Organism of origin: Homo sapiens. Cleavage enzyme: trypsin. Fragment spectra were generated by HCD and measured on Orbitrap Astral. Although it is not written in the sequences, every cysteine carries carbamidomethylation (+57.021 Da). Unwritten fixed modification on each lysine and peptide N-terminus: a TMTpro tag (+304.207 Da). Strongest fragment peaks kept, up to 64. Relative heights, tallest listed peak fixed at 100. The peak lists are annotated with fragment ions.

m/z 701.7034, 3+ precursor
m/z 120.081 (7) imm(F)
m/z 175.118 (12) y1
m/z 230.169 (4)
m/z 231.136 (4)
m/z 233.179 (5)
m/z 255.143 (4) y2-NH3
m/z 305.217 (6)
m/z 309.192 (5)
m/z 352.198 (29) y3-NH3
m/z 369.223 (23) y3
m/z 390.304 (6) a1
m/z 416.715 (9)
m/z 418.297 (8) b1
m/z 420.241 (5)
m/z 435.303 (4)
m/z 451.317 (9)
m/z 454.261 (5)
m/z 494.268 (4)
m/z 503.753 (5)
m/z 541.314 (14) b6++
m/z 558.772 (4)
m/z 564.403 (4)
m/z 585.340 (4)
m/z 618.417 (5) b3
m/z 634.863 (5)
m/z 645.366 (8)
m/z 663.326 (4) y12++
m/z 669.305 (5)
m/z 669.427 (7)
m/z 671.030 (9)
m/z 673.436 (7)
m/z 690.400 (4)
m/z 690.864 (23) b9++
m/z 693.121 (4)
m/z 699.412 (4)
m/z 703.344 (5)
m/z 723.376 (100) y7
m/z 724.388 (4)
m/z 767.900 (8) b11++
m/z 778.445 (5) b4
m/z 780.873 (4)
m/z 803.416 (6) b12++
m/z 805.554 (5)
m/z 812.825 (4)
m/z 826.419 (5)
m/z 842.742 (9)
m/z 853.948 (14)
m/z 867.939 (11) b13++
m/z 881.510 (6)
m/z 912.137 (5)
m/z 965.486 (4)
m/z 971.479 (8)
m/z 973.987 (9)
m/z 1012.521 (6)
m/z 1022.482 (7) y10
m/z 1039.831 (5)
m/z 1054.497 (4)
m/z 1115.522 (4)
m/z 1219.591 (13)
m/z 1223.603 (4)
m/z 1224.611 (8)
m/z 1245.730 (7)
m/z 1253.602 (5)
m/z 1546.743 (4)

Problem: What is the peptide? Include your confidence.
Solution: LSLCFRPSDPGAEPPR (99%)

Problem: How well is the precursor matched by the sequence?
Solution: Calculation gives m/z 701.7041, hence an error of -0.9 ppm.

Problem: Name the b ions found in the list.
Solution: b1, b3, b4, b6, b9, b11, b12 and b13.

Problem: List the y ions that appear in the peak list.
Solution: y1, y3, y7, y10 and y12.

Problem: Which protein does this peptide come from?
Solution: Fasciculation and elongation protein zeta-2 (FEZ2, Q9UHY8), residues 58 to 73.